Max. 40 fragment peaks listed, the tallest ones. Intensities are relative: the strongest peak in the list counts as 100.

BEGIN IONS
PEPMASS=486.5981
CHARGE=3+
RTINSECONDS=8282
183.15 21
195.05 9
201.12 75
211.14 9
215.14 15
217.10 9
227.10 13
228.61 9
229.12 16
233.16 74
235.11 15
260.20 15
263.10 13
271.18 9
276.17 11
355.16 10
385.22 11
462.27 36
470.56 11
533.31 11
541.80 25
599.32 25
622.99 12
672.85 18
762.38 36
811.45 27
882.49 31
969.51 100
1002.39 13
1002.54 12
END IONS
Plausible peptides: {"LFDLSAYRPFTK": "high, 99%"}
Monoisotopic mass: 1456.7715 Da; Mass error: +0.7 ppm; Intensity explained: 61%; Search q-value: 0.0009
Fragment matches: 811.45 -> y6, 882.49 -> y7 +A, 969.51 -> y8 +S, 541.80 -> y9^2+ +L, 599.32 -> y10^2+ +D, 672.85 -> y11^2+ +F, 233.16 -> a2, 201.12 -> internal LS, 229.12 -> internal DL, 235.11 -> internal AY, 263.10 -> internal FD

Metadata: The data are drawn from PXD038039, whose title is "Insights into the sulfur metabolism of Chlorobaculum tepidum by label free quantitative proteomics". Sample origin: Chlorobaculum tepidum TLS. Recorded for this sample: material: whole cell lysate; time: 40 hours post incubation. The sample was digested using trypsin. Fragmentation | HCD.